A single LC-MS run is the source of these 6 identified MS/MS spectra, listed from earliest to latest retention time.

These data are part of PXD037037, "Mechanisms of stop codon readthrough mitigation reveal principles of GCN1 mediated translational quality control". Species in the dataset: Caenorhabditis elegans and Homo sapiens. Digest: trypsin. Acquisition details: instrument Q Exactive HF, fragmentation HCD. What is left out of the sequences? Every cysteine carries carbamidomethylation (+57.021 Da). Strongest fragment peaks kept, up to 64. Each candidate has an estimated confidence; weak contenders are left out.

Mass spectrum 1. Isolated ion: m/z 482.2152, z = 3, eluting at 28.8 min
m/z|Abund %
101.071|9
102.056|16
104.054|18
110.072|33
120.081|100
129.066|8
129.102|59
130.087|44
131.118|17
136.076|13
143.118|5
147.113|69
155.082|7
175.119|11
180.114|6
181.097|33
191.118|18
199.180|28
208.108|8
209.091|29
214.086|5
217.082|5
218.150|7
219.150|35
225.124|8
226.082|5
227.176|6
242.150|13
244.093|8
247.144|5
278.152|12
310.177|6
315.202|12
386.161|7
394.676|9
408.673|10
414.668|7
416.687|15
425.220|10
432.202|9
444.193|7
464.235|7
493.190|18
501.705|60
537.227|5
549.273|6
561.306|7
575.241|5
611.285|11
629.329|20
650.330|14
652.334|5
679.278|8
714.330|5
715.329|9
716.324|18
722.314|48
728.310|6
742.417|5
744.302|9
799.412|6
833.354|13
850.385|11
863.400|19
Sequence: QPENNNHADFMK
Posterior probability: 0.90
Peaks accounted for: 101.07 (a1), 102.06 (imm. E), 104.05 (imm. M), 110.07 (imm. H), 120.08 (imm. F), 129.10 (y1-H2O), 130.09 (y1-NH3), 147.11 (y1), 208.11 (b2-H2O), 209.09 (b2-NH3), 226.08 (int EN-H2O), 244.09 (int EN), 278.15 (y2), 408.67 (b7-H2O++), 425.22 (y3), 444.19 (b8-H2O++), 501.71 (b9-H2O++), 537.23 (y9-NH3++), 575.24 (b10-H2O++), 611.29 (y5), 679.28 (b6-H2O)

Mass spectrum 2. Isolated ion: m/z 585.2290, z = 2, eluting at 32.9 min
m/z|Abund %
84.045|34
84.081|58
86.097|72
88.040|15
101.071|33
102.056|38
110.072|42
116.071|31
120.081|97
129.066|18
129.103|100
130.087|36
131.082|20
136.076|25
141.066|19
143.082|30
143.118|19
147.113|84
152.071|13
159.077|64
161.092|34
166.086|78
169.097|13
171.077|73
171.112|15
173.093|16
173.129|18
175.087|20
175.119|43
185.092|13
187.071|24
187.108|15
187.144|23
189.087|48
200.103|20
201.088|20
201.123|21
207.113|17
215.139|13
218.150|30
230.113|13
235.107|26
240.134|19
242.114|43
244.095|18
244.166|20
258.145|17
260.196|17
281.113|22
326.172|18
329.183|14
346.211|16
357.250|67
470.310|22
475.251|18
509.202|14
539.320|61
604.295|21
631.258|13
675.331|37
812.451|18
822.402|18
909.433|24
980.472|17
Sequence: KEEEDEEDF
Posterior probability: 0.90
Peaks accounted for: 84.05 (imm. E-H2O), 84.08 (imm. K-NH3), 88.04 (imm. D), 102.06 (imm. E), 120.08 (imm. F), 166.09 (y1), 240.13 (b2-H2O), 258.15 (b2), 281.11 (y2), 631.26 (b5)
Further peaks fit a co-eluting peptide: STASFAEEQAK (2+), giving 147.11 (y1), 189.09 (b2), 218.15 (y2), 346.21 (y3), 475.25 (y4), 604.30 (y5), 675.33 (y6), 822.40 (y7), 909.43 (y8), 980.47 (y9)

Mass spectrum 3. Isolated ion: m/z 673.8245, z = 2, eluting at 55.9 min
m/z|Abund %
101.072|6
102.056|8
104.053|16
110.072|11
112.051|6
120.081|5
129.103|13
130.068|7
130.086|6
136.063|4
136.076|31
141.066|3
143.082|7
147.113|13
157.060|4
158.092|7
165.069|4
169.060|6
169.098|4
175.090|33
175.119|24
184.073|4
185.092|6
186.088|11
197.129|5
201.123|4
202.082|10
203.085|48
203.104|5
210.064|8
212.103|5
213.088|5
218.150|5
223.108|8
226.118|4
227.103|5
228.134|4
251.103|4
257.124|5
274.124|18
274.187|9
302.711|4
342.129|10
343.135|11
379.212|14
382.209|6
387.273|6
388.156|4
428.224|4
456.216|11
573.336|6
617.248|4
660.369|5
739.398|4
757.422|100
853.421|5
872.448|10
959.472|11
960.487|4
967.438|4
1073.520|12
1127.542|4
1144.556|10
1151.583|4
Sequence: MAANSDPSGELVR
Posterior probability: 0.99
Peaks accounted for: 102.06 (imm. E), 104.05 (imm. M), 143.08 (int AA), 158.09 (y1-NH3), 175.09 (a2), 175.12 (y1), 184.07 (int NS-H2O), 185.09 (int PS), 186.09 (int AN), 202.08 (int NS), 203.09 (b2), 213.09 (int DP), 257.12 (int AAN), 274.12 (b3), 274.19 (y2), 379.21 (y7++), 387.27 (y3), 573.34 (y5), 660.37 (y6), 739.40 (y7-H2O), 757.42 (y7), 872.45 (y8), 959.47 (y9), 1073.52 (y10), 1127.54 (y11-NH3), 1144.56 (y11)

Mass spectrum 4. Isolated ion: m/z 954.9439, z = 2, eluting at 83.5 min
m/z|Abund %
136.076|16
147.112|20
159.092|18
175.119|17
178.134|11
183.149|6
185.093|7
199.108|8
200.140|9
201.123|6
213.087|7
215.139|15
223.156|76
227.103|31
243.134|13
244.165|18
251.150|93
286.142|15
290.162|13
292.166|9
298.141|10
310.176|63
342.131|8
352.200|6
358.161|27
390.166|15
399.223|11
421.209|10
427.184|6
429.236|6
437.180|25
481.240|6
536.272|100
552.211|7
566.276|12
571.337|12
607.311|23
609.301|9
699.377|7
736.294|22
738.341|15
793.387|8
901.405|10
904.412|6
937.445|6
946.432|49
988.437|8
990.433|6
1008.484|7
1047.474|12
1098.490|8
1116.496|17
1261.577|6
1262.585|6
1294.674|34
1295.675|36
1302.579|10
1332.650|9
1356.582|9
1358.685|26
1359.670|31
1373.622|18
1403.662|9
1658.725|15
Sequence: HLTEQEYSQWAPEYK
Posterior probability: 0.99
Peaks accounted for: 136.08 (imm. Y), 147.11 (y1), 159.09 (imm. W), 199.11 (int PE-CO), 215.14 (int LT), 223.16 (a2), 227.10 (int PE), 251.15 (b2), 292.17 (y2-H2O), 298.14 (int APE), 310.18 (y2), 352.20 (b3), 390.17 (int PEY), 421.21 (y3-H2O), 481.24 (b4), 536.27 (y4), 607.31 (y5), 609.30 (b5), 738.34 (b6), 793.39 (y6), 901.41 (b7), 904.41 (y7-NH3), 946.43 (p-NH3++), 988.44 (b8), 1008.48 (y8), 1098.49 (b9-H2O), 1116.50 (b9), 1302.58 (b10), 1356.58 (b11-NH3), 1373.62 (b11), 1658.73 (y13)

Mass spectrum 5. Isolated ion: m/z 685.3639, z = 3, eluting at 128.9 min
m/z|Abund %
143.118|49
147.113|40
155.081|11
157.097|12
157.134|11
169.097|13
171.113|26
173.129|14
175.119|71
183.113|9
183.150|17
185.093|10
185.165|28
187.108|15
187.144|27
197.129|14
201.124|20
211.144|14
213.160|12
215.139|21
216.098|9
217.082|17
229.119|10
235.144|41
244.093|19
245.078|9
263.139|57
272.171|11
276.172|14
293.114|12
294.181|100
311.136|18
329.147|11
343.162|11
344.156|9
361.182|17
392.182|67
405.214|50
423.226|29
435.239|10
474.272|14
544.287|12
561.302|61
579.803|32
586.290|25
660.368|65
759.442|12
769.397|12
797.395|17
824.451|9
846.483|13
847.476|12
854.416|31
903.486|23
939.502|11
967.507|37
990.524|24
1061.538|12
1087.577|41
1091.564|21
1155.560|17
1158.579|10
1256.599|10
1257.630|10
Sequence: AVDQVFHGIPSGSVVSLADR
Posterior probability: 0.99
Peaks accounted for: 143.12 (a2), 171.11 (b2), 175.12 (y1), 229.12 (y4-NH3++), 329.15 (int PSGS), 343.16 (int VDQ), 344.16 (y3-NH3), 361.18 (y3), 474.27 (y4), 544.29 (y11++), 561.30 (y5), 660.37 (y6), 759.44 (y7), 769.40 (a7), 797.40 (b7), 846.48 (y8), 854.42 (b8), 903.49 (y9), 939.50 (a9), 967.51 (b9), 990.52 (y10), 1087.58 (y11)

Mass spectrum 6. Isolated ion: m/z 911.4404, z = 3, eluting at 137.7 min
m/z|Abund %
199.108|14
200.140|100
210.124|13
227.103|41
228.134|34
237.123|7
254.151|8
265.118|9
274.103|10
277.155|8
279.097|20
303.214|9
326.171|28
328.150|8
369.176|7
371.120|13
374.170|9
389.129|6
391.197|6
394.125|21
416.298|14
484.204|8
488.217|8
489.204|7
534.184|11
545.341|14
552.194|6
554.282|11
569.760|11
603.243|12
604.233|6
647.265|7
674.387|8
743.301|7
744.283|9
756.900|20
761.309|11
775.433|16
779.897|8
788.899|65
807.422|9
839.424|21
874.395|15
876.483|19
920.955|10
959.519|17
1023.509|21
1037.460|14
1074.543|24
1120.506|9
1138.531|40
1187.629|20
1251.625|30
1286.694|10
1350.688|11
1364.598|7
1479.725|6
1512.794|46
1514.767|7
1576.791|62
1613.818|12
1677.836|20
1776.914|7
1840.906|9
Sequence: QVYDDGTLYTPEVLDM[Oxidation]TTEELRK
Posterior probability: 0.99
Peaks accounted for: 199.11 (int TP), 200.14 (a2), 210.12 (b2-H2O), 227.10 (int PE), 228.13 (b2), 237.12 (int YT-CO), 265.12 (int YT), 274.10 (int DGT), 277.16 (int LY), 279.10 (int YD), 303.21 (y2), 326.17 (int PEV), 328.15 (int TPE), 374.17 (b3-NH3), 389.13 (int DDGT), 391.20 (b3), 394.13 (int YDD), 416.30 (y3), 488.22 (b4-H2O), 489.20 (b4-NH3), 545.34 (y4), 554.28 (int PEVLD), 603.24 (b5-H2O), 674.39 (y5), 756.90 (y13-CH4SO++), 761.31 (b7-H2O), 775.43 (y6), 779.90 (y13-H2O++), 788.90 (y13++), 807.42 (y14-CH4SO++), 839.42 (y14++), 874.40 (b8-H2O), 876.48 (y7), 920.96 (y15++), 959.52 (y8-CH4SO), 1023.51 (y8), 1037.46 (b9-H2O), 1074.54 (y9-CH4SO), 1138.53 (y9), 1187.63 (y10-CH4SO), 1251.63 (y10), 1286.69 (y11-CH4SO), 1350.69 (y11), 1364.60 (b12-H2O), 1479.73 (y12), 1512.79 (y13-CH4SO), 1576.79 (y13), 1677.84 (y14), 1776.91 (y15-CH4SO), 1840.91 (y15)